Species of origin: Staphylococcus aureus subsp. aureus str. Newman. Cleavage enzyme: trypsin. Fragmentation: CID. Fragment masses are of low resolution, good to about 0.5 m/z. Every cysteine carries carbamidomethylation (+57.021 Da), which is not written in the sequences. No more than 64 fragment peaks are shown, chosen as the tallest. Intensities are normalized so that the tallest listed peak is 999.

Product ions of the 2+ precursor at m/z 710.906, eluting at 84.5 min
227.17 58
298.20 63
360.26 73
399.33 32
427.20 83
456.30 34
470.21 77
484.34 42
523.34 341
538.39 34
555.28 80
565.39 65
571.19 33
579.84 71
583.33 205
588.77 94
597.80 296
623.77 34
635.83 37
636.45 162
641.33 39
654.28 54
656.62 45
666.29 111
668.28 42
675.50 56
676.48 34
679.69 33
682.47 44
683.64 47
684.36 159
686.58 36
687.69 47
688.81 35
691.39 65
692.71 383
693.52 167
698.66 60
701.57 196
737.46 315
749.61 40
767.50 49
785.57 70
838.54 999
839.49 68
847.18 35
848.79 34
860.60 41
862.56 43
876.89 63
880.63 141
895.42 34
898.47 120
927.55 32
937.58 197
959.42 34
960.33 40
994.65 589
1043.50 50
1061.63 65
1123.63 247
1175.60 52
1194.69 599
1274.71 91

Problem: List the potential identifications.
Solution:
* LIAEGVTTIYNVK | almost certain

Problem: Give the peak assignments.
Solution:
ion	m/z
y3	360.26
y4	523.34
y5	636.45
y6	737.46
y7	838.54
y8	937.58
y9	994.65
y10	1123.63
y11	1194.69
y11^2	597.80
b2	227.17
b3	298.20
b4	427.20
b5	484.34
b6	583.33
b7	684.36
b8	785.57
b9	898.47
b10	1061.63
b11	1175.60
b12	1274.71
y11-H2O^2	588.77
b6-H2O	565.39
b7-H2O	666.29
b8-H2O	767.50
b9-H2O	880.63
a4	399.33
a5	456.30
y7 iso1	839.49

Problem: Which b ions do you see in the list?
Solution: b2, b3, b4, b5, b6, b7, b8, b9, b10, b11 and b12.

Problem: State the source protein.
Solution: UDP-N-acetylglucosamine 1-carboxyvinyltransferase 2 (murA2, P65456), residues 382 to 394.

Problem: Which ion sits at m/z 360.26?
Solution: The ion observed at m/z 360.26 is y3. It represents the last 3 residues (NVK), charge 1+.

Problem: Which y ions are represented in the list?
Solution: y3, y4, y5, y6, y7, y8, y9, y10 and y11.